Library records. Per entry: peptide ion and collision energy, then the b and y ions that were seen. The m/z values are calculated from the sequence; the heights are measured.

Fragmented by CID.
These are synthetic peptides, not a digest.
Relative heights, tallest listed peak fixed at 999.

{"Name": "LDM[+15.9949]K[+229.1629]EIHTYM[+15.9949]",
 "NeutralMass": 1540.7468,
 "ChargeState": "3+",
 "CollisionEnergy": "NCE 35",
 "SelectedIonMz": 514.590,
 "Mz": [166.053, 229.118, 329.117, 367.209, 376.154, 430.164, 431.731, 488.273, 556.802, 567.223, 583.807, 607.326, 657.325, 680.307, 688.858, 714.839, 809.350, 862.454],
 "h": [170, 140, 130, 320, 100, 110, 420, 320, 300, 420, 500, 350, 879, 999, 949, 779, 240, 20],
 "annotation": ["y1", "b2", "y2", "b4^2", "b3", "y3", "b5^2", "b6^2", "b7^2", "y4", "y7^2", "b8^2", "y8^2", "y5", "b9^2", "y9^2", "y6", "b5"]}

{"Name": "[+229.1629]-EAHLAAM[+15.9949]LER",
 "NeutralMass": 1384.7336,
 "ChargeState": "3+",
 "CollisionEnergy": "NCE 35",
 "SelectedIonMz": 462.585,
 "Mz": [175.119, 284.158, 304.162, 318.163, 340.700, 353.681, 359.213, 376.219, 410.223, 411.737, 417.246, 430.250, 485.255, 514.271, 541.797, 564.281, 567.309, 606.318, 635.318, 706.355, 819.439],
 "h": [83, 999, 55, 55, 999, 28, 139, 916, 416, 333, 111, 139, 166, 194, 111, 166, 860, 222, 583, 666, 166],
 "annotation": ["y1", "b3^2", "y2", "y5^2", "b4^2", "y6^2", "b1", "b5^2", "y7^2", "b6^2", "y3", "b2", "b7^2", "y9^2", "b8^2", "y4", "b3", "b9^2", "y5", "y6", "y7"]}

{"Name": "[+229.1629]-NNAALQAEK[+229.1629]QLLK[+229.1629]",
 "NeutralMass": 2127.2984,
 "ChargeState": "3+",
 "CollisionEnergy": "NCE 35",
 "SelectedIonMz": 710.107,
 "Mz": [344.213, 376.276, 458.256, 489.360, 529.293, 544.384, 600.330, 602.444, 608.905, 644.424, 699.909, 713.414, 730.502, 763.938, 764.995, 800.514, 820.480, 836.032, 841.473, 877.022, 893.054, 912.510, 1041.553, 1087.760, 1216.803, 1287.840, 1415.899],
 "h": [161, 516, 226, 451, 226, 677, 548, 387, 129, 387, 451, 226, 290, 999, 419, 387, 870, 387, 322, 806, 451, 161, 322, 97, 64, 64, 32],
 "annotation": ["b1", "y1", "b2", "y2", "b3", "y5^2", "b4", "y3", "y6^2", "y7^2", "b9^2", "b5", "y4", "b10^2", "y9^2", "y10^2", "b11^2", "y11^2", "b6", "b12^2", "y12^2", "b7", "b8", "y5", "y6", "y7", "y8"]}

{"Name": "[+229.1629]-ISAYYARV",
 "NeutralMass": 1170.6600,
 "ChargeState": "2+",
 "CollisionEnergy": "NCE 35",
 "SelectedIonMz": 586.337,
 "Mz": [274.187, 343.254, 345.224, 430.286, 501.323, 508.288, 527.798, 664.387, 671.351, 742.388, 827.450, 829.420, 898.487],
 "h": [30, 240, 20, 100, 160, 50, 999, 490, 90, 120, 430, 729, 320],
 "annotation": ["y2", "b1", "y3", "b2", "b3", "y4", "b7^2", "b4", "y5", "y6", "b5", "y7", "b6"]}

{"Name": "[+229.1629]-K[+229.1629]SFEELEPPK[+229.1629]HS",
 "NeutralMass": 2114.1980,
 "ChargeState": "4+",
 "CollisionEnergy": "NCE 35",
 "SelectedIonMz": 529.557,
 "Mz": [243.109, 346.204, 349.213, 389.219, 397.740, 411.268, 475.789, 518.803, 540.310, 583.324, 596.853, 600.367, 625.039, 647.846, 661.374, 697.419, 709.900, 794.472],
 "h": [20, 30, 40, 100, 659, 20, 40, 40, 160, 20, 200, 20, 250, 100, 999, 40, 20, 30],
 "annotation": ["y2", "y7^3", "y4^2", "y8^3", "y5^2", "b3^2", "b4^2", "y7^2", "b5^2", "y8^2", "b6^2", "y3", "b10^3", "y9^2", "b7^2", "y4", "b8^2", "y5"]}

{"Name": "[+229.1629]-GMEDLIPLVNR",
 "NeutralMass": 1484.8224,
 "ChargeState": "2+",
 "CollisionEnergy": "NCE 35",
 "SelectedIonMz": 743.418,
 "Mz": [287.192, 289.162, 388.230, 418.232, 501.314, 547.275, 598.367, 662.302, 711.451, 775.386, 824.535, 888.470, 939.562, 985.523, 1068.605, 1098.607, 1197.675, 1199.645, 1311.718],
 "h": [40, 20, 20, 70, 10, 160, 460, 999, 120, 390, 819, 729, 160, 20, 80, 70, 50, 40, 90],
 "annotation": ["b1", "y2", "y3", "b2", "y4", "b3", "y5", "b4", "y6", "b5", "y7", "b6", "y8", "b7", "y9", "b8", "b9", "y10", "b10"]}